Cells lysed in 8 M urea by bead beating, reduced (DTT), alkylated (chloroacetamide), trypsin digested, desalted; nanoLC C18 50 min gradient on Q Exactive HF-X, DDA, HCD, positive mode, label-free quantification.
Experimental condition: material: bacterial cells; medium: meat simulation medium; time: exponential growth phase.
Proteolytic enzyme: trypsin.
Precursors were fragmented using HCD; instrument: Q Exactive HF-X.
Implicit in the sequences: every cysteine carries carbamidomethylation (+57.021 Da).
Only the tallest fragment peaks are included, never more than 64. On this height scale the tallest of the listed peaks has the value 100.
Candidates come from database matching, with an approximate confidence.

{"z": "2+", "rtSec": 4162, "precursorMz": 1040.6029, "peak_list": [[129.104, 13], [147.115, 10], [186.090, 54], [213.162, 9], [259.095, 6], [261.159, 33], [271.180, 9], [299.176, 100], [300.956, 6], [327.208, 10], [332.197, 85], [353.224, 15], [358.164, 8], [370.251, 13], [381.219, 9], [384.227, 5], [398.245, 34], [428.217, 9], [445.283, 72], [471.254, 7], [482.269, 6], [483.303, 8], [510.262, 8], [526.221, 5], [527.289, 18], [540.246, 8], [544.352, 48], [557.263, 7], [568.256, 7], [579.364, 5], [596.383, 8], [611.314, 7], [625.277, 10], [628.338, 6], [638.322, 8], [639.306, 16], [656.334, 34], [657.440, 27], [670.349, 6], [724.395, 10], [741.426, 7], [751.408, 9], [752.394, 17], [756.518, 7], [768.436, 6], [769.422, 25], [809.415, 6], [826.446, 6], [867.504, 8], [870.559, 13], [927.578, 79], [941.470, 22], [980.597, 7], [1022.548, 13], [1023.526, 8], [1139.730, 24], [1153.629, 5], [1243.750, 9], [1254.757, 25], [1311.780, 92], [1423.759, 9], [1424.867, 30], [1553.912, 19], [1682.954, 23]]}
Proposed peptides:
- ANLVEELGDVLGNVIVIANK	very strong, 99%
Modifications: none; Formula: C92H158N24O30; Theoretical neutral mass: 2079.1576 Da; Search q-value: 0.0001; Protein match: Putative pyrophosphohydrolase (yvdC, A0A1D2KGV2); Observed mass: 2079.191 Da; Order not shown by the fragments: A1-N2, V10-L11, N13-V14
Assigned peaks: 147.115 is y1 | 261.159 is y2 | 332.197 is y3 | 445.283 is y4 | 544.352 is y5 | 657.440 is y6 | 870.559 is y8 | 927.578 is y9 | 1139.730 is y11 | 1254.757 is y12 | 1311.780 is y13 | 1424.867 is y14 | 1553.912 is y15 | 1682.954 is y16 | 186.090 is b2 | 299.176 is b3 | 398.245 is b4 | 527.289 is b5 | 656.334 is b6 | 769.422 is b7 | 826.446 is b8 | 941.470 is b9 | 1153.629 is b11 | 1423.759 is b14 | 129.104 is y1-H2O | 381.219 is b4-NH3 | 510.262 is b5-NH3 | 638.322 is b6-H2O | 639.306 is b6-NH3 | 751.408 is b7-H2O | 752.394 is b7-NH3 | 809.415 is b8-NH3 | 271.180 is a3 | 370.251 is a4 | 628.338 is a6 | 741.426 is a7 | 213.162 is internal LV | 259.095 is internal EE | 327.208 is internal NLV | 358.164 is internal VEE | 384.227 is internal VLGN | 471.254 is internal LVEE